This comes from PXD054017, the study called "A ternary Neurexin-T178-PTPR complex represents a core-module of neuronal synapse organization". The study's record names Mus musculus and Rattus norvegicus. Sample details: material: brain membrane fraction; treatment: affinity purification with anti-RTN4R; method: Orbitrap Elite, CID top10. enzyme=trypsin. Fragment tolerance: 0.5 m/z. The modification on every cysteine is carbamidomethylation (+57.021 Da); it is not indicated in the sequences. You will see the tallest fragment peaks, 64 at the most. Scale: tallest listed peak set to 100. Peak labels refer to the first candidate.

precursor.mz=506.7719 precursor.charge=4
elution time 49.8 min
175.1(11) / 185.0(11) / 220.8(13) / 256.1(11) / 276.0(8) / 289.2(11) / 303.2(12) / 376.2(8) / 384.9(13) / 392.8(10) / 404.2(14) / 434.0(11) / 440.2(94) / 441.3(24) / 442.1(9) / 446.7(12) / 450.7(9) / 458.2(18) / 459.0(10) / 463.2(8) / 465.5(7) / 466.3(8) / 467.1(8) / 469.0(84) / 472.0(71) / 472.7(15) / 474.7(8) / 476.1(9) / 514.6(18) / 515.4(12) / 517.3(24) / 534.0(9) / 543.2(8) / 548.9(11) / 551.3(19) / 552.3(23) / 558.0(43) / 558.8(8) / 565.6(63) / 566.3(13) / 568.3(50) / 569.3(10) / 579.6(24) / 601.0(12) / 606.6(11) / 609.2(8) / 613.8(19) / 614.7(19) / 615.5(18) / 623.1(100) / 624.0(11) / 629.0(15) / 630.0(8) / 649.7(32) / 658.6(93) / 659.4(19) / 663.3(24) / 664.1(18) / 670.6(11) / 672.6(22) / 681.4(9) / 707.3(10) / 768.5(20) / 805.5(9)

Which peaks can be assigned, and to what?
y1 +R 175.1 | y2 +Q 303.2 | y3 +H 440.2 | y4 +Q 568.3 | y5 +L 681.4 | y6 +S 768.5 | y13 3+ 558.0 | b9 2+ 579.6 | b10 2+ +V 629.0 | b11 2+ +S 672.6 | y3 isotope 441.3 | y4 isotope 569.3

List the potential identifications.
#1 [Gln->pyro-Glu]-QLKQERDYLVSLQHQR	secure, 99%

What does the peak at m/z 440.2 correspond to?
At m/z 440.2: y3, corresponding to the last 3 residues (HQR), charge 1+.

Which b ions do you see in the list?
b9, b10 and b11.